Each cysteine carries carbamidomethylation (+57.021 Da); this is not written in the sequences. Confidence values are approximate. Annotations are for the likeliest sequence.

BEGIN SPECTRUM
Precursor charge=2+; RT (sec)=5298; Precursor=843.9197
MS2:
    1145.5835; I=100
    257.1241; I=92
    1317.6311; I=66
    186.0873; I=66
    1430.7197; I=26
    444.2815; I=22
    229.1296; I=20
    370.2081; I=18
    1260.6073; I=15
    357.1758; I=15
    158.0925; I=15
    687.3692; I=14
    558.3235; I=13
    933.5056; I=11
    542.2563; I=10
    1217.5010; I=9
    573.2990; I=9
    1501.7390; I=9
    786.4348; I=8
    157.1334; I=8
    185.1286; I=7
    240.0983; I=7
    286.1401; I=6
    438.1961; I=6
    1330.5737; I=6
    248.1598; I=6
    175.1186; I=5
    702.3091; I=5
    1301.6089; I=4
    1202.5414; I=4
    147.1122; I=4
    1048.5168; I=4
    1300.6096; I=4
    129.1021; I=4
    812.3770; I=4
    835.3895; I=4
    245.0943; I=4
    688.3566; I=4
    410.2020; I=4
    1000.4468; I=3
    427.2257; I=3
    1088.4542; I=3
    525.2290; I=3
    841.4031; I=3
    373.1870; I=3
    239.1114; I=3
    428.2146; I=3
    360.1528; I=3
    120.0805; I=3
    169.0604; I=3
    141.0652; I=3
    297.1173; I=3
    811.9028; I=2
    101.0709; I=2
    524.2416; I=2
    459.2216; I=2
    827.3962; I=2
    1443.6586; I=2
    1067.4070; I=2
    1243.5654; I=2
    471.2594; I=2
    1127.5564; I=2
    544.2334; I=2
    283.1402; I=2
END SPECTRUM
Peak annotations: 147.1122 (y1+), 248.1598 (y2+), 444.2815 (y4+), 558.3235 (y5+), 687.3692 (y6+), 786.4348 (y7+), 933.5056 (y8+), 1145.5835 (y10+), 573.2990 (y10++), 1260.6073 (y11+), 1317.6311 (y12+), 1430.7197 (y13+), 1501.7390 (y14+), 186.0873 (b2+), 257.1241 (b3+), 370.2081 (b4+), 427.2257 (b5+), 542.2563 (b6+), 1243.5654 (b12+), 129.1021 (y1-H2O+), 1300.6096 (y12-NH3+), 169.0604 (b2-NH3+), 239.1114 (b3-H2O+), 240.0983 (b3-NH3+), 410.2020 (b5-NH3+), 524.2416 (b6-H2O+), 525.2290 (b6-NH3+), 158.0925 (a2+), 229.1296 (a3+), 157.1334 (AL-CO internal), 185.1286 (AL internal), 286.1401 (LGD internal), 357.1758 (ALGD internal), 360.1528 (PDF internal), 459.2216 (PDFV internal), 702.3091 (PDFVEN internal), 120.0805 (Imm-F), 1301.6089 (y12-NH3+ isotope)
Call: NAALGDPDFVENPVTK
Match confidence: 99%
Modifications: none
Calculated monoisotopic mass: 1685.8261 Da
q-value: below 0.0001

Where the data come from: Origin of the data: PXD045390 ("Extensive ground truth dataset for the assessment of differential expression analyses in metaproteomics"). Proteolysis: trypsin. The measurements used Orbitrap Exploris 480 as the mass spectrometer and HCD for fragmentation.